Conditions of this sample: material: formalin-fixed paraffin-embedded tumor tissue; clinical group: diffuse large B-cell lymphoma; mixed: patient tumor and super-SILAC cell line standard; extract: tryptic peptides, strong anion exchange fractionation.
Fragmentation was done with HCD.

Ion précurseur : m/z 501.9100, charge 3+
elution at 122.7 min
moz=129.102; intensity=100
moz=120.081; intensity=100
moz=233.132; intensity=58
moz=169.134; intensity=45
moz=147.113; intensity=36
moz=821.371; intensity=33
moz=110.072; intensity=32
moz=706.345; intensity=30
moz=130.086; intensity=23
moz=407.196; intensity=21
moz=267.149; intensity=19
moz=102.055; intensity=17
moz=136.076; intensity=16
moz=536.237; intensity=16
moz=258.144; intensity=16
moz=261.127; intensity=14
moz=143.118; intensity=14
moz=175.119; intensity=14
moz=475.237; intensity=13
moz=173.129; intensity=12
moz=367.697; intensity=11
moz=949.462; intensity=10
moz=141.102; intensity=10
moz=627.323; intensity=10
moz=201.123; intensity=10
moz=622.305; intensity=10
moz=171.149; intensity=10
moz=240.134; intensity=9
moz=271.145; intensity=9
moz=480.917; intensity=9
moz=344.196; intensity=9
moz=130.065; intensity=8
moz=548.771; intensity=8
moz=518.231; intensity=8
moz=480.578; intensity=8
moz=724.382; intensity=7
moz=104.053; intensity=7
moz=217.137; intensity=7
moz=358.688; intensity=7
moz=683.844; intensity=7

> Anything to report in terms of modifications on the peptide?
Yes (oxidation on M1).

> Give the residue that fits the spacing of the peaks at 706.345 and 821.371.
A residue mass of 115.027, that of aspartate (D), matches the observed gap of 115.026.

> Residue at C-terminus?
K (lysine).

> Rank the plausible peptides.
M[Oxidation]IFFKDGLEMEK, 0.99

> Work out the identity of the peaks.
102.055 = imm E, 104.053 = imm M, 120.081 = imm F, 129.102 = y1-H2O, 130.086 = y1-NH3, 147.113 = y1, 233.132 = a2, 258.144 = y2-H2O, 261.127 = b2, 344.196 = b3-CH4SO, 407.196 = y3, 475.237 = y8(2+), 480.578 = prec-CH4SO(3+), 480.917 = prec-CH4SO(3+) 13C, 518.231 = y4-H2O, 536.237 = y4, 548.771 = y9(2+), 622.305 = y10(2+), 706.345 = y6, 821.371 = y7, 949.462 = y8

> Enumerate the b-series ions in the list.
b2.

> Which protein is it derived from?
Translationally-controlled tumor protein (TPT1, P13693), residues 160 to 171.

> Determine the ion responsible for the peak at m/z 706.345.
m/z: 706.345 | Ion: y6 | Description: the last 6 residues (GLEMEK), charge 1+

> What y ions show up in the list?
y1, y3, y4, y6, y7, y8, y9 and y10.